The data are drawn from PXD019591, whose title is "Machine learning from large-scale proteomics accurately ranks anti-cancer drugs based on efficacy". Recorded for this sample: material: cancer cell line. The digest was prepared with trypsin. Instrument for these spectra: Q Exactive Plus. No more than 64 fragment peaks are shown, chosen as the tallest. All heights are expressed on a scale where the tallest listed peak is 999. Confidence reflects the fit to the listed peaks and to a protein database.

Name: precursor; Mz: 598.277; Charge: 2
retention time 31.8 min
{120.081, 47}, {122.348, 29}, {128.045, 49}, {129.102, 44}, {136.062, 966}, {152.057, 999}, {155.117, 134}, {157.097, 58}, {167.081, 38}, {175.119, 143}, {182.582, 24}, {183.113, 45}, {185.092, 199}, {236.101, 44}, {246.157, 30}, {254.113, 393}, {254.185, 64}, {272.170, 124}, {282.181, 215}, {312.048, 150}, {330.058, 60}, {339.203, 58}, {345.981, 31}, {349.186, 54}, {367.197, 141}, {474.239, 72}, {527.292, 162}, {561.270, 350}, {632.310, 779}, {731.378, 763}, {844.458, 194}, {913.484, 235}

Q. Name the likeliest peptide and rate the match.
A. SPS(+79.97)IVASNQGR
Match confidence: 95%

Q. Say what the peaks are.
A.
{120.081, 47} [unassigned], {122.348, 29} [unassigned], {128.045, 49} [unassigned], {129.102, 44} [unassigned], {136.062, 966} [unassigned], {152.057, 999} [unassigned], {155.117, 134} [unassigned], {157.097, 58} [a2], {167.081, 38} [b2-18], {175.119, 143} [y1], {182.582, 24} [unassigned], {183.113, 45} [unassigned], {185.092, 199} [b2], {236.101, 44} [unassigned], {246.157, 30} [unassigned], {254.113, 393} [b3-98], {254.185, 64} [unassigned], {272.170, 124} [unassigned], {282.181, 215} [unassigned], {312.048, 150} [unassigned], {330.058, 60} [unassigned], {339.203, 58} [unassigned], {345.981, 31} [unassigned], {349.186, 54} [unassigned], {367.197, 141} [b4-98], {474.239, 72} [y4], {527.292, 162} [unassigned], {561.270, 350} [y5], {632.310, 779} [y6], {731.378, 763} [y7], {844.458, 194} [y8], {913.484, 235} [y9-98]

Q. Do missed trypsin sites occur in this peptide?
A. There are none.